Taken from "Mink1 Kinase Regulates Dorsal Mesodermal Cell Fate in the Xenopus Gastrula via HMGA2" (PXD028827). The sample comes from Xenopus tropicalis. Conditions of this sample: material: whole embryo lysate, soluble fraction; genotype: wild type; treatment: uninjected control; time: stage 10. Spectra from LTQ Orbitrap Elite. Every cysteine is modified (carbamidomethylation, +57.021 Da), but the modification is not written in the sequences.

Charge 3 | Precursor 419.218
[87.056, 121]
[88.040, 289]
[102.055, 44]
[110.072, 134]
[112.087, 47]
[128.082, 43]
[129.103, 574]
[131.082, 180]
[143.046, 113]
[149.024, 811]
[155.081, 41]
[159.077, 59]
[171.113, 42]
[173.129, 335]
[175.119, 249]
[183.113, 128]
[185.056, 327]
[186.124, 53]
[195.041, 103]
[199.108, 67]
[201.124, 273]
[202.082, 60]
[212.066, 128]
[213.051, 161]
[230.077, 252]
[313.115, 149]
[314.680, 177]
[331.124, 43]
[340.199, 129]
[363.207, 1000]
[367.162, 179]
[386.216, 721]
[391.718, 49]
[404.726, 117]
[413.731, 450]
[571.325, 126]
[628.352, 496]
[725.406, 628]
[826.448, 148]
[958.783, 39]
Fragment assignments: 87.056 immonium N, 88.040 a1, 112.087 immonium R-NH3, 155.081 internal PG, 171.113 internal TP-CO, 173.129 internal TV-CO, 175.119 y1, 183.113 internal TV-H2O, 186.124 internal GK, 199.108 internal TP, 201.124 internal TV, 202.082 a2, 212.066 b2-H2O, 213.051 b2-NH3, 230.077 b2, 313.115 b3-H2O, 314.680 y6++, 331.124 b3, 340.199 internal KPN, 363.207 y7++, 386.216 y3, 404.726 y8-H2O++, 413.731 y8++, 571.325 y5, 628.352 y6, 725.406 y7, 826.448 y8
Candidate: N(+0.98)NTVTPGGKPNR
Probability: 70%
Other possibilities: NN(+0.98)TVTPGGKPNR (prob. 25%)